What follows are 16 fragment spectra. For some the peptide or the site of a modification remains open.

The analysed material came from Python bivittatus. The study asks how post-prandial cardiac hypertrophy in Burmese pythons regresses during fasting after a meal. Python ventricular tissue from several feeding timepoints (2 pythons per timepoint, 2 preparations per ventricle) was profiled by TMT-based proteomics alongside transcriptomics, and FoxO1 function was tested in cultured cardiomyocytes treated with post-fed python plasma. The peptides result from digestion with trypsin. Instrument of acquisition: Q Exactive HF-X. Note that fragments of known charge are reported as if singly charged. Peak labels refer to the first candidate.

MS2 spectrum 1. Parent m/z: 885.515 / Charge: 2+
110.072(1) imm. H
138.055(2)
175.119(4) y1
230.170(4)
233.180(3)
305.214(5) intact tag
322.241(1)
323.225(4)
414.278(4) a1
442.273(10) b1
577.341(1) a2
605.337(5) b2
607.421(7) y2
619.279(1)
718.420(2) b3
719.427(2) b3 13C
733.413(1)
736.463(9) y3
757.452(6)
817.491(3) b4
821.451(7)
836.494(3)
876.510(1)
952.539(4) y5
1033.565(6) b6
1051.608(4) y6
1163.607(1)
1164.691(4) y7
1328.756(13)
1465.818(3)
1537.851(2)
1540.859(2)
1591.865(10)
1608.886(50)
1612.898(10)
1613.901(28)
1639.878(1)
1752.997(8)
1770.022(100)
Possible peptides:
1. [TMTpro]-HYIVTDEK[TMTpro]R with an M+1 precursor	firm

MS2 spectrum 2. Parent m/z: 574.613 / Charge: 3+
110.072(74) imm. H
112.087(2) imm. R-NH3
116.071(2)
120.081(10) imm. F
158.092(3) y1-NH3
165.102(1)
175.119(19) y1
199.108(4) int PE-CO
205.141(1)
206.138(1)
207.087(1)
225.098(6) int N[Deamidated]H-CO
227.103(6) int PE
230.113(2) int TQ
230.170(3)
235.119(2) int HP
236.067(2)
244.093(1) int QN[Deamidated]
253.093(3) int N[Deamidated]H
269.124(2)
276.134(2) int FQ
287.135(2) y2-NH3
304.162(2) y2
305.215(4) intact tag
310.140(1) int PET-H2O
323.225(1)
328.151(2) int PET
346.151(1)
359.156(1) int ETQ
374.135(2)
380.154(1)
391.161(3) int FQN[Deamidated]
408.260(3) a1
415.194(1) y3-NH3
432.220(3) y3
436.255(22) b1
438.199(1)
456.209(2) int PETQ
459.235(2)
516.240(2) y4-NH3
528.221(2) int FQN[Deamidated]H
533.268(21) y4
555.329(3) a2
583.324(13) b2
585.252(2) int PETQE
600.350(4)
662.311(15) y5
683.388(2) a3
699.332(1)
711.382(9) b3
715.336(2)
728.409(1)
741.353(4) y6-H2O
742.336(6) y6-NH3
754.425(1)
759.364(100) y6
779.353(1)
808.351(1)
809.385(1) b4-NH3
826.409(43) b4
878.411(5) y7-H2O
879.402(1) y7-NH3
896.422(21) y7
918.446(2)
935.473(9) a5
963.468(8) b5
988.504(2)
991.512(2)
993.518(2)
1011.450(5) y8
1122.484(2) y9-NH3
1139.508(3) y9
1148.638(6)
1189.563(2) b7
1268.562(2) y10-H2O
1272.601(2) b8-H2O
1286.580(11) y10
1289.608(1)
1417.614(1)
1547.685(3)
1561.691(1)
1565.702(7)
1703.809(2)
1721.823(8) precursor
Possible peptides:
1. [TMTpro]-MFQN[Deamidated]HPETQER	firm

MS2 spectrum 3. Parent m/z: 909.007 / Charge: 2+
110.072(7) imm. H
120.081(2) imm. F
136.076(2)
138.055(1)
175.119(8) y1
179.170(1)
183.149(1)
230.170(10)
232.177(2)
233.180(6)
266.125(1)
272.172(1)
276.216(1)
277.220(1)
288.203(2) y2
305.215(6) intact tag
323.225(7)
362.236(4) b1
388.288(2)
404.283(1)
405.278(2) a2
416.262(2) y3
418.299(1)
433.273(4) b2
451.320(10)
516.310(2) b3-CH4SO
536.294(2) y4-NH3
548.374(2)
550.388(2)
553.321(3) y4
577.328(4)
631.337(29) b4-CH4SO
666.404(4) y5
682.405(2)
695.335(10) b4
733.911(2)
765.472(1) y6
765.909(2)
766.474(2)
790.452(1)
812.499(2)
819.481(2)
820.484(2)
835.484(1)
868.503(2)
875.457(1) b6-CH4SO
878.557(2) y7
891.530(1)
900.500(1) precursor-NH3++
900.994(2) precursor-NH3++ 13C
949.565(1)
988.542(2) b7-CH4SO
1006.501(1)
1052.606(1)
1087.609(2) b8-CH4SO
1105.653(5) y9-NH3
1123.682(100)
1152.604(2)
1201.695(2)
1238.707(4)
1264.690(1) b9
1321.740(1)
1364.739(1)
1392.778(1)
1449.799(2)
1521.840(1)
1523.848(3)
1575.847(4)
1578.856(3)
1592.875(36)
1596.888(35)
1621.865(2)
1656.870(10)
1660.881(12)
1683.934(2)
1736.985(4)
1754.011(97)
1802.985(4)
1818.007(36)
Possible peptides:
1. [TMTpro]-GAM[Oxidation]DPFLVLHQLR	good

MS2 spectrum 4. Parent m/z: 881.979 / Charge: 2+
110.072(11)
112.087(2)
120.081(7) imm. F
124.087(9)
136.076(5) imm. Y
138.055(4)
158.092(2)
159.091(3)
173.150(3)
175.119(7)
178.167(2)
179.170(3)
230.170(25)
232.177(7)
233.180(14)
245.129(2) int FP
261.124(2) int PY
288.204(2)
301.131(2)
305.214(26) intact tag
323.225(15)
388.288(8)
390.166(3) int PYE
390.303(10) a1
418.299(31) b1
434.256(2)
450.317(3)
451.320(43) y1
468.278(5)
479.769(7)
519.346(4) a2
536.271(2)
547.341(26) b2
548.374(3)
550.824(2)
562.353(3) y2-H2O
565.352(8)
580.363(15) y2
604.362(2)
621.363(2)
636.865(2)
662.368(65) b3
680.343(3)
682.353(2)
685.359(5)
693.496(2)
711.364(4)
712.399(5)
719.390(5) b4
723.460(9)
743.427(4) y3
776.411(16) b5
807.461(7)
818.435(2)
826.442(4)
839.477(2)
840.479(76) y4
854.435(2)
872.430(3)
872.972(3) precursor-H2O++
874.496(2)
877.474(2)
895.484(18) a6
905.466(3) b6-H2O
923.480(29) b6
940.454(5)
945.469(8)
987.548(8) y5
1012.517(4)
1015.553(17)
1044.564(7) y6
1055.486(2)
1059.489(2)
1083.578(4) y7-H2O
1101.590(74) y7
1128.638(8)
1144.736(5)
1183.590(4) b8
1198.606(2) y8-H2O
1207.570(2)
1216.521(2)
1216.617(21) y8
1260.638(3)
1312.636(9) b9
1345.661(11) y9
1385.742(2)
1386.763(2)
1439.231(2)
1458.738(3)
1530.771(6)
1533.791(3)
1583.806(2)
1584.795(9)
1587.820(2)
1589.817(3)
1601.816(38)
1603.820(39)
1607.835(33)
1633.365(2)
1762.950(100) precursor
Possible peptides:
1. [TMTpro]-LEN[Deamidated]GGFPYEK[TMTpro]	firm

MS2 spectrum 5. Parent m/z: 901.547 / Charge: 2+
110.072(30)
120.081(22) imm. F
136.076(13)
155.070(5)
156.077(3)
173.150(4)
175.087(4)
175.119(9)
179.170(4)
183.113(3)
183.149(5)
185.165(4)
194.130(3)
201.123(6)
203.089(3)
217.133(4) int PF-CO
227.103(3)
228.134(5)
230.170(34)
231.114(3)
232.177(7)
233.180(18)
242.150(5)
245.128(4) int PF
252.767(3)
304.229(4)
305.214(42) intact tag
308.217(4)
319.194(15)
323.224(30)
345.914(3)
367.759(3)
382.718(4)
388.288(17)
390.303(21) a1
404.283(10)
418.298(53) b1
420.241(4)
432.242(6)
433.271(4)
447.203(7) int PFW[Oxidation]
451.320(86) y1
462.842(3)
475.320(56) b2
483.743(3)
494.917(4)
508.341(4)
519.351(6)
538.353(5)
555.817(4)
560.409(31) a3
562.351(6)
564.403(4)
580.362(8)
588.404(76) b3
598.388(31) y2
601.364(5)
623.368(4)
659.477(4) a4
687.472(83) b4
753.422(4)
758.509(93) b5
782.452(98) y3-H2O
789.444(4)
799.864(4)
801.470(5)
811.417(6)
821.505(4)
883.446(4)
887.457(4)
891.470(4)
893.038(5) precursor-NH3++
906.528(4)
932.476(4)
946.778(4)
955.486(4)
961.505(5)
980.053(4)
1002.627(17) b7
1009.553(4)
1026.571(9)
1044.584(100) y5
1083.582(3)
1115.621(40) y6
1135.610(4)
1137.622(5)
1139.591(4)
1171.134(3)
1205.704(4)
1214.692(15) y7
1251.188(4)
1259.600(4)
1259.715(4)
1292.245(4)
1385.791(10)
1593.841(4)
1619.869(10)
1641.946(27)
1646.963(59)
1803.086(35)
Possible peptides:
1. [TMTpro]-LGIVAPFW[Oxidation]FK[TMTpro]	fair

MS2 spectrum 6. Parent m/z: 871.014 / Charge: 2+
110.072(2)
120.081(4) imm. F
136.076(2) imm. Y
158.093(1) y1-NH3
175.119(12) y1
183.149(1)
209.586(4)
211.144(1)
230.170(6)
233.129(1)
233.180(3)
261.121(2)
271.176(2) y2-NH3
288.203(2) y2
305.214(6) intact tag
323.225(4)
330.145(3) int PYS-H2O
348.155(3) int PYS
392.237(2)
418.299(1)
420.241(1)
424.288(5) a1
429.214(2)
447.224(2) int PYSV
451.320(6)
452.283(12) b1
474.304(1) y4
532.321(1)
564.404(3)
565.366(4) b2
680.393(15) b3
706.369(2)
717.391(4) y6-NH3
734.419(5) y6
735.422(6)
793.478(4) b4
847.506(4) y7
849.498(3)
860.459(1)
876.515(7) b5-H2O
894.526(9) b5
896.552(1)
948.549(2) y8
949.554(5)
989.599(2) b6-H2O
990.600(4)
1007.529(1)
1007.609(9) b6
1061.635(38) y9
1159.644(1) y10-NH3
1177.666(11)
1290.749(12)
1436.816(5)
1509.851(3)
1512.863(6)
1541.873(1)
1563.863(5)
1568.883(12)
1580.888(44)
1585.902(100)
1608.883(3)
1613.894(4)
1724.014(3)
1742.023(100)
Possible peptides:
1. [TMTpro]-FLDLTLPYSVIR	firm

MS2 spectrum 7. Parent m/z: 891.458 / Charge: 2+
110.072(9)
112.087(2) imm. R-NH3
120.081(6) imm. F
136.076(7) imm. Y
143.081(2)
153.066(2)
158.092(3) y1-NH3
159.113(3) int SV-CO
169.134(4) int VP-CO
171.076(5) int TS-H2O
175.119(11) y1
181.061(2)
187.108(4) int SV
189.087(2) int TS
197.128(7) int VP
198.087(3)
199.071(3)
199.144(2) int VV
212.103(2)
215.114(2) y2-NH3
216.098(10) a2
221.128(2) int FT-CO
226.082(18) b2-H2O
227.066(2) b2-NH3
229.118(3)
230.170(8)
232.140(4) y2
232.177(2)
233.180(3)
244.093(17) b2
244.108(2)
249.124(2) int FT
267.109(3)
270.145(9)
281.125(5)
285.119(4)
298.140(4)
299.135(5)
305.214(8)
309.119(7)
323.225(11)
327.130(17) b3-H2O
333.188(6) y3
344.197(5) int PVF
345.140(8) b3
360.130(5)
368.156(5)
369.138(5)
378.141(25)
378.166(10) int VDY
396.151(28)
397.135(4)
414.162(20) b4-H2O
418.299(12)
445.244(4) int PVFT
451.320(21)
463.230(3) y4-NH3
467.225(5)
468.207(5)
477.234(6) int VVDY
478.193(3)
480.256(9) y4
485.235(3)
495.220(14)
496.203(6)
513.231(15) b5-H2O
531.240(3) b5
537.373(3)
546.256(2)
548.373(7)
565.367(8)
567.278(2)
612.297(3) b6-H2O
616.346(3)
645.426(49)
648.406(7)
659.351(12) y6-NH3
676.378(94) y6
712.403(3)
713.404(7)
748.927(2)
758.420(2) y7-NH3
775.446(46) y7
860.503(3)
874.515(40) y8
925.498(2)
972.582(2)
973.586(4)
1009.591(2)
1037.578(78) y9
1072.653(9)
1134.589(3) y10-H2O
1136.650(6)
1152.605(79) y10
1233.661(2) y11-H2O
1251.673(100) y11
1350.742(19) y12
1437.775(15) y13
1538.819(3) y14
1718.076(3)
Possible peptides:
1. ENTSVVDYVVPVFTGR	firm

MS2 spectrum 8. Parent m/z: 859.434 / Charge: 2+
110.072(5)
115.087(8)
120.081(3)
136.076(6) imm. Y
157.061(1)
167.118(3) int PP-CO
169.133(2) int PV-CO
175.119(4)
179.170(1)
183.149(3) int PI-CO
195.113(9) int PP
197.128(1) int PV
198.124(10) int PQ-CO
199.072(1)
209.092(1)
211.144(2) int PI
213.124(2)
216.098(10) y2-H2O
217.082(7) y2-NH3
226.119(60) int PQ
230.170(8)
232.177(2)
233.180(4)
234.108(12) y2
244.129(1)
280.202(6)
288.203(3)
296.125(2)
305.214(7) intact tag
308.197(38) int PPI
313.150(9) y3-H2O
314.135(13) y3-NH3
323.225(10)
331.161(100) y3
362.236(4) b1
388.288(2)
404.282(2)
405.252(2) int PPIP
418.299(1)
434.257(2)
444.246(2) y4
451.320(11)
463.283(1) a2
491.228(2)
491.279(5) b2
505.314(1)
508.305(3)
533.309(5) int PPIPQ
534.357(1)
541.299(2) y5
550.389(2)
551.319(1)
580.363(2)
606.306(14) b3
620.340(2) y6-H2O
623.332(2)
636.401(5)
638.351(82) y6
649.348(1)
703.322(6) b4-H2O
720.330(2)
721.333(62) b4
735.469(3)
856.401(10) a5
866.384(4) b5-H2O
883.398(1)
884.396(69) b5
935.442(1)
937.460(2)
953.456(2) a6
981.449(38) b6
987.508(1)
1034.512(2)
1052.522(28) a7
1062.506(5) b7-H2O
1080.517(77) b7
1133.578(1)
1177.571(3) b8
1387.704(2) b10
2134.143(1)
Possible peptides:
1. [TMTpro]-GEDDYPVPPIPQS	firm

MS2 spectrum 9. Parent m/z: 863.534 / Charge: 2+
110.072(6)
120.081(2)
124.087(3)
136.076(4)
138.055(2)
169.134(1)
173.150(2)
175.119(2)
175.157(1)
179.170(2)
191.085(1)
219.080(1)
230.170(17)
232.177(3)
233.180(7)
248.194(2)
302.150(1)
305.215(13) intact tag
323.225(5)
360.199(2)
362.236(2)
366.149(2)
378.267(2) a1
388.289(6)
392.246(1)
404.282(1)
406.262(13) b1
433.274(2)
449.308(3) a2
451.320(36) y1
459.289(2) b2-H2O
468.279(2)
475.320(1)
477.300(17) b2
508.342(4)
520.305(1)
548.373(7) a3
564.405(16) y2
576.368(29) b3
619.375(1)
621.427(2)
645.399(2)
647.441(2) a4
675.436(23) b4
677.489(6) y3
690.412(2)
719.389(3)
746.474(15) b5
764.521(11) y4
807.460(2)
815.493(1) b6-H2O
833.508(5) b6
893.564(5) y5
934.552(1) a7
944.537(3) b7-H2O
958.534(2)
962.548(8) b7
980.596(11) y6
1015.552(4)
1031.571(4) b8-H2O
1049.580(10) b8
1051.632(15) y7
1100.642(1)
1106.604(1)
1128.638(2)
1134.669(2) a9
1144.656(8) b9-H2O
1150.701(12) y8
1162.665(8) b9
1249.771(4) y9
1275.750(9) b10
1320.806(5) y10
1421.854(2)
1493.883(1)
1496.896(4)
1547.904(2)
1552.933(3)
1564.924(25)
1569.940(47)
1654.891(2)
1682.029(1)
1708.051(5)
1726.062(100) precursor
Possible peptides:
1. [TMTpro]-TAVVASESLLK[TMTpro]	firm

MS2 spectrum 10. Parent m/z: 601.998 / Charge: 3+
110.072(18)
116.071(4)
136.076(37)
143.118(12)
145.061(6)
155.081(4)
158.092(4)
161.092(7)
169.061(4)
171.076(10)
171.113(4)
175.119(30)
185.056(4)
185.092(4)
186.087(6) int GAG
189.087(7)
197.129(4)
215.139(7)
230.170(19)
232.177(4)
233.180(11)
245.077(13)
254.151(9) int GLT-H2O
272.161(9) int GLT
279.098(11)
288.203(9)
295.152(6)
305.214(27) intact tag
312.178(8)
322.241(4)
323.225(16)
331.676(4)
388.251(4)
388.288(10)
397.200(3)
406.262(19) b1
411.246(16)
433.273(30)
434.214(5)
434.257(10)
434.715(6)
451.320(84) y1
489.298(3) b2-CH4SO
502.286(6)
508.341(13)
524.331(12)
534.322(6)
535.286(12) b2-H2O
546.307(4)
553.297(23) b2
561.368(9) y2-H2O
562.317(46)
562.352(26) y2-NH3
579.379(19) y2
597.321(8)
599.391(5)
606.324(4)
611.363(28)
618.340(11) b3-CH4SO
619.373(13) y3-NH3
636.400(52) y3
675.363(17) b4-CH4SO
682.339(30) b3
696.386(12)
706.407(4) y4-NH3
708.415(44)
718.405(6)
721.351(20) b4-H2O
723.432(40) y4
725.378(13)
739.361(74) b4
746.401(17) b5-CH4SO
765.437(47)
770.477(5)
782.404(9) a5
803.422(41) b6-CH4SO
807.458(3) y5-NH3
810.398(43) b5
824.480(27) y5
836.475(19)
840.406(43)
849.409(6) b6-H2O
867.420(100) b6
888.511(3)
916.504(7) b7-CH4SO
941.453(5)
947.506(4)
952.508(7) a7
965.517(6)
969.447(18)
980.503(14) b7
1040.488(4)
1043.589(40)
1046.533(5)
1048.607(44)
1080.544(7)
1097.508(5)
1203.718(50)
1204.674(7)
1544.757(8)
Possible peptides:
1. [TMTpro]-TM[Oxidation]EGAGLTSGQK[TMTpro]	firm

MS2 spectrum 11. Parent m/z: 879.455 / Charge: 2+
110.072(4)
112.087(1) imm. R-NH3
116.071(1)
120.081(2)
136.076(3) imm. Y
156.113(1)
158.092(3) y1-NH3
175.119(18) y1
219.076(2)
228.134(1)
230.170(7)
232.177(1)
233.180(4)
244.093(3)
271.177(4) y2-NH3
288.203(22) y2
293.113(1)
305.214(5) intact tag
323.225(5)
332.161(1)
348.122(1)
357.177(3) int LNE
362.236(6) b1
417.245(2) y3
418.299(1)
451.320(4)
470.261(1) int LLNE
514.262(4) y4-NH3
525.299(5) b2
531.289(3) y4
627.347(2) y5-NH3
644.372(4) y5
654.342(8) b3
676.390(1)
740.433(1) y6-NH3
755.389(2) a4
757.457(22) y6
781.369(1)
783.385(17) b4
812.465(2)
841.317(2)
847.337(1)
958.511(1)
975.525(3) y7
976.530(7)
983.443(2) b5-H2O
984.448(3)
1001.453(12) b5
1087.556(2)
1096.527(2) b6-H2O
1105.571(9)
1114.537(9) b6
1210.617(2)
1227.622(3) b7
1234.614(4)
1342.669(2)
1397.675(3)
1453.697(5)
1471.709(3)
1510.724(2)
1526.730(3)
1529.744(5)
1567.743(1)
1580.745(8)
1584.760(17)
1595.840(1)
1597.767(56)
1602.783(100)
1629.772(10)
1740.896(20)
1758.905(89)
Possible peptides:
1. [TMTpro]-GYEEW[Dioxidation]LLNEIR	good

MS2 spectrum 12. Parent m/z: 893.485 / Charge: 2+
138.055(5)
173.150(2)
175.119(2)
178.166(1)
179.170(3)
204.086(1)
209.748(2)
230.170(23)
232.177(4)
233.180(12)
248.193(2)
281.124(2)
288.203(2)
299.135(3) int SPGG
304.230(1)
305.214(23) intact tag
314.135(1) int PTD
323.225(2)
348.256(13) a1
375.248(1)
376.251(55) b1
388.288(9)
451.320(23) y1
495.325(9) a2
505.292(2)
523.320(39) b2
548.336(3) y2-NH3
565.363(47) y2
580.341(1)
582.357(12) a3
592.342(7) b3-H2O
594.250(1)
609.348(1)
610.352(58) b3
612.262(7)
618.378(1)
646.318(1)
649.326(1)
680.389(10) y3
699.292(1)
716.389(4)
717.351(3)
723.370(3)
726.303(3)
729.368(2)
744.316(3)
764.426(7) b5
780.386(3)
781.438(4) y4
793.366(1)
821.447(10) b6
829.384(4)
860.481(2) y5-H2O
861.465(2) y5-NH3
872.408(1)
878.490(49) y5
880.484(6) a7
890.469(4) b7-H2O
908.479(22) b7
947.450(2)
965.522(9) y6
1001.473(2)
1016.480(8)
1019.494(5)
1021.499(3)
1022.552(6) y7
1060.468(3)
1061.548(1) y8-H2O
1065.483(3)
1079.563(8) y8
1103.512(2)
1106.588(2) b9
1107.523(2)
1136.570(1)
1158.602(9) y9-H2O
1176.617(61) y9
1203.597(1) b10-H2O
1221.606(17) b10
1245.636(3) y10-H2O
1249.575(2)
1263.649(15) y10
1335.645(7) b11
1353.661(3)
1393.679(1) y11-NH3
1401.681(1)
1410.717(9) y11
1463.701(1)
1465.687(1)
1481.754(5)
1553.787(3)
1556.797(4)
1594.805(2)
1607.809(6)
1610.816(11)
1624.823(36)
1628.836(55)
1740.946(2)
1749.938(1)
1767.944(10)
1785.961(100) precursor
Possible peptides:
1. [TMTpro]-AFSPGGSPTDNK[TMTpro]	firm

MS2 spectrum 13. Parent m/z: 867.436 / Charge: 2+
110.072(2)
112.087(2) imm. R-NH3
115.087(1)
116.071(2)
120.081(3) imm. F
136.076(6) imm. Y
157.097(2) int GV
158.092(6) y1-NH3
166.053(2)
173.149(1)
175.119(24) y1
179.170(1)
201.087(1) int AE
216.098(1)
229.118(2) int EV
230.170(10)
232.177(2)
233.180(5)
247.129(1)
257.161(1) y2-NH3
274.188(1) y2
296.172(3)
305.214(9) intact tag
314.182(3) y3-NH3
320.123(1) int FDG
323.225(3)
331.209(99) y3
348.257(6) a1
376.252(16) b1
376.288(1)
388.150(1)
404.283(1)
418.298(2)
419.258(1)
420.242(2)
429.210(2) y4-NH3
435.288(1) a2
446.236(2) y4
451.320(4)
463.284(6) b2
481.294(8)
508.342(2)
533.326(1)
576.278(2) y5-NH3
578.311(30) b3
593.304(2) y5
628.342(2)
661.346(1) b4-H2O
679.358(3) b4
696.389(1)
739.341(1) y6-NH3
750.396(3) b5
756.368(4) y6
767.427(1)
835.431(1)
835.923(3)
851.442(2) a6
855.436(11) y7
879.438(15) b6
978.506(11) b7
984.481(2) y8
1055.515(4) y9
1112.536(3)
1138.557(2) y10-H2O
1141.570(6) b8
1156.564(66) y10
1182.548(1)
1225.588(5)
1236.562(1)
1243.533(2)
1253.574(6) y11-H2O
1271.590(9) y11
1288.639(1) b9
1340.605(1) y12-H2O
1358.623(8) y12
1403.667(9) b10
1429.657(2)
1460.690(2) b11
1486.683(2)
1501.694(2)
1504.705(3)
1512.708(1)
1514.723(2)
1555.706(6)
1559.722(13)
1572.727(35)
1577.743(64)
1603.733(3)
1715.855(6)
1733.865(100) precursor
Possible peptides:
1. [TMTpro]-ASN[Deamidated]TAEVYFDGVR	firm

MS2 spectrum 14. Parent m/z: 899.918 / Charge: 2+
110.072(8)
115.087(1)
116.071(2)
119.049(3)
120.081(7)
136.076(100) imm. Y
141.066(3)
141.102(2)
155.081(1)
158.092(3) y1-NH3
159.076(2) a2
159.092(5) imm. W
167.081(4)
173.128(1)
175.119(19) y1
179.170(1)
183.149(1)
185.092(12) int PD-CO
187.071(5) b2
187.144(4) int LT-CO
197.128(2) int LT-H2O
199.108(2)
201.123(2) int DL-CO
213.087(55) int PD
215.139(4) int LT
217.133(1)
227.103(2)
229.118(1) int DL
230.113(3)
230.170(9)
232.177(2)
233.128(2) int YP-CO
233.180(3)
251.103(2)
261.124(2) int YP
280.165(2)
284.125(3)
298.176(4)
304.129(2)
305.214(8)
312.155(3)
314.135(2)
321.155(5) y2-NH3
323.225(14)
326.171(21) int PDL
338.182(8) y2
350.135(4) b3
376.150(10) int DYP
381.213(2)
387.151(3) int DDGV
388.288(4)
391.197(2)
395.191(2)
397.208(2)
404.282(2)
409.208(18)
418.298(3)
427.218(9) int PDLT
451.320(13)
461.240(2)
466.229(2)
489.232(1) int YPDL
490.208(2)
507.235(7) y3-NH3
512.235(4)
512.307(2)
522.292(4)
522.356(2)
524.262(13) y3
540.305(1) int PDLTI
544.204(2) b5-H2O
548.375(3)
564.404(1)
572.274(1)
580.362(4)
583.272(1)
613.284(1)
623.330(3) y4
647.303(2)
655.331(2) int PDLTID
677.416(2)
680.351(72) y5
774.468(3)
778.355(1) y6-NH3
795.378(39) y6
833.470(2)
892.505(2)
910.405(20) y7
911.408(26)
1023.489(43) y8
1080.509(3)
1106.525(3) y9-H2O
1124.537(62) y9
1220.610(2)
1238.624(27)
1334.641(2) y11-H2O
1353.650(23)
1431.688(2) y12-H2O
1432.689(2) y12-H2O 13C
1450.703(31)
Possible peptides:
1. ADYPDLTIDDGVWYR	firm

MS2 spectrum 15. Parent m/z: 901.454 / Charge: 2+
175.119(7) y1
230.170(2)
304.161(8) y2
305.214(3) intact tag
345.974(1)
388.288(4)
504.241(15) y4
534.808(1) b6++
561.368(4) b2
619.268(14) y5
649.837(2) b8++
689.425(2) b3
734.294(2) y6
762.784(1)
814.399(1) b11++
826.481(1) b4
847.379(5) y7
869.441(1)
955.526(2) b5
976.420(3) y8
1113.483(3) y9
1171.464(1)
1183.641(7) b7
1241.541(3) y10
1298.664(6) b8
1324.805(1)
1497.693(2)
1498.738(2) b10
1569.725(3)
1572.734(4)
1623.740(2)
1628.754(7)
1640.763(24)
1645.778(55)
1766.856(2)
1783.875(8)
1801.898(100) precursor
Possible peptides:
1. K[TMTpro]QQHELDDAEER	fair
2. [TMTpro]-KQQHELDDAEER	speculative
The peaks do not settle the modification site.

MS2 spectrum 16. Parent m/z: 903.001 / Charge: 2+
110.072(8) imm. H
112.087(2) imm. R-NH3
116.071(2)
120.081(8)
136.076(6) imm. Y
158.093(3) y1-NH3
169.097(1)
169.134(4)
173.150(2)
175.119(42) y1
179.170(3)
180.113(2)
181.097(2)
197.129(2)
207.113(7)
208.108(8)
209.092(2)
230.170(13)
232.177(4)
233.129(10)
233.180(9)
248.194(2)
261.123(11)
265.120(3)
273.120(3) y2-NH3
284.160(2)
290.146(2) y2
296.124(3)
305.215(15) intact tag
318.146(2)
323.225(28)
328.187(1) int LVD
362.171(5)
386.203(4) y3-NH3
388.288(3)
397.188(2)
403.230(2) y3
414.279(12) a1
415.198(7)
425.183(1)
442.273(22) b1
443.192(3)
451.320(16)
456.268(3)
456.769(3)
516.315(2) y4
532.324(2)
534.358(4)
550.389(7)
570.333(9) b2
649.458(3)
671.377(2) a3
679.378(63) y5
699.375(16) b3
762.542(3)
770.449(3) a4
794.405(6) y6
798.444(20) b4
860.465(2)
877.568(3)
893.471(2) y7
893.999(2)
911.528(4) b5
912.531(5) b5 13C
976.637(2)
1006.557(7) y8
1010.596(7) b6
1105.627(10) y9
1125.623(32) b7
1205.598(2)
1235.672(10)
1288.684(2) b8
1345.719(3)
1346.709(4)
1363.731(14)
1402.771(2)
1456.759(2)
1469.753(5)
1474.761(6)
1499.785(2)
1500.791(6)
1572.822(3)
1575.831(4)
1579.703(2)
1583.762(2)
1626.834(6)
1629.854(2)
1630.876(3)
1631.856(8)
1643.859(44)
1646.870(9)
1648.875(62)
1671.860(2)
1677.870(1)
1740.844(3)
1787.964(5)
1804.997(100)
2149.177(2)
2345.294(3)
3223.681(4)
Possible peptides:
1. [TMTpro]-HQEVLVDYILDR with an M+1 precursor	firm